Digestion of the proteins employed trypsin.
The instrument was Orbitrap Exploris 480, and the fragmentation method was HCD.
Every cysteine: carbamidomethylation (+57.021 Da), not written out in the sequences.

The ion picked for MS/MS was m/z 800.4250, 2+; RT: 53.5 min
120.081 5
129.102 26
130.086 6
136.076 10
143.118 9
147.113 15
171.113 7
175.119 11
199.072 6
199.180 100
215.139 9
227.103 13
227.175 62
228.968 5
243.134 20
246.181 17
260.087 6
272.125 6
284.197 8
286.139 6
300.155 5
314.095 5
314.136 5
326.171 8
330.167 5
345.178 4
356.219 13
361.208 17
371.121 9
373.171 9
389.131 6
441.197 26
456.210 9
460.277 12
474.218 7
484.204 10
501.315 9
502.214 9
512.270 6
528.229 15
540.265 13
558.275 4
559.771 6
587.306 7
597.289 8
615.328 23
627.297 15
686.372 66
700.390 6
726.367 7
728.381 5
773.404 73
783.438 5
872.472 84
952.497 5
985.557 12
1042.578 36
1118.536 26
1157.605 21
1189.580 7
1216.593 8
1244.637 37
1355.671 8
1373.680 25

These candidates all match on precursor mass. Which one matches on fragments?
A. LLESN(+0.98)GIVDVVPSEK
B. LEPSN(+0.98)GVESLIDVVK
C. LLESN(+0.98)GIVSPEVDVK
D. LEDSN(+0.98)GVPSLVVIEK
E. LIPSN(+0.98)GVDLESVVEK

Option: C; peptide: LLESN(+0.98)GIVSPEVDVK.

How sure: 99%
Marked peaks:
mz,ion
147.113,y1
246.181,y2
361.208,y3
460.277,y4
686.372,y6
773.404,y7
872.472,y8
985.557,y9
1042.578,y10
1157.605,y11
1244.637,y12
1373.680,y13
227.175,b2
356.219,b3
558.275,b5
728.381,b7
129.102,y1-H2O
130.086,y1-NH3
1355.671,y13-H2O
540.265,b5-H2O
597.289,b6-H2O
199.180,a2
700.390,a7
143.118,internal-GI-CO
171.113,internal-GI
215.139,internal-LE-CO
227.103,internal-PE
243.134,internal-LE
260.087,internal-SN(+0.98)G
286.139,internal-N(+0.98)GI
314.136,internal-SPE
326.171,internal-PEV
330.167,internal-LES
373.171,internal-SN(+0.98)GI
389.131,internal-ESN(+0.98)G
441.197,internal-PEVD